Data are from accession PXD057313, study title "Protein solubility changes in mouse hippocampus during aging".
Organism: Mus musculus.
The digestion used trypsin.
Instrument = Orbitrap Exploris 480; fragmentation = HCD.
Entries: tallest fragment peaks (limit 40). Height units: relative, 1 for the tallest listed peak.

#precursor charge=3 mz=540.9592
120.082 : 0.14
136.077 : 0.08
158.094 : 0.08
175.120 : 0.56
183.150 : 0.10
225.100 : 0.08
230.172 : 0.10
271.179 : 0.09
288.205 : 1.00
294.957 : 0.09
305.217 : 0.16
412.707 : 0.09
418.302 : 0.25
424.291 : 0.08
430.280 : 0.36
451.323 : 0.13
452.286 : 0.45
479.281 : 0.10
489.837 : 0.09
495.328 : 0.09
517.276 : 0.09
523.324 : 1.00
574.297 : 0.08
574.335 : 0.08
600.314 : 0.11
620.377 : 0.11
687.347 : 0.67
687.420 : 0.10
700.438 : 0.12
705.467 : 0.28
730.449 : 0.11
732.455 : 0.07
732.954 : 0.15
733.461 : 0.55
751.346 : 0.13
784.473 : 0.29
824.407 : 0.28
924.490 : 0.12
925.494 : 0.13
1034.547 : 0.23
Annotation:
175.120,y(1)
288.205,y(2)
517.276,y(4)
751.346,y(6)
452.286,b(1)
523.324,b(2)
620.377,b(3)
733.461,b(4)
479.281,b(6)++
158.094,y(1)-NH3
271.179,y(2)-NH3
600.314,y(5)-CH4SO
687.347,y(6)-CH4SO
824.407,y(7)-CH4SO
1034.547,y(9)-CH4SO
424.291,a(1)
495.328,a(2)
705.467,a(4)
225.100,internal-HS
120.082,immonium F
305.217,intact tag
Assignment: [+304.2071]-FAPLHSM[+15.9949]NDLR (99%)
PTMs: a TMTpro tag on the N-terminus and oxidation on M7
Formula: C65[13C]7H114N18[15N]2O20S
Calculated monoisotopic mass: 1619.8415 Da
Explained intensity: 71%
Source protein: Ubiquinone biosynthesis O-methyltransferase, mitochondrial (Coq3, Q8BMS4)
Taxon: Mus musculus
Neutral mass: 1619.856 Da
Order taken from the database: N8-D9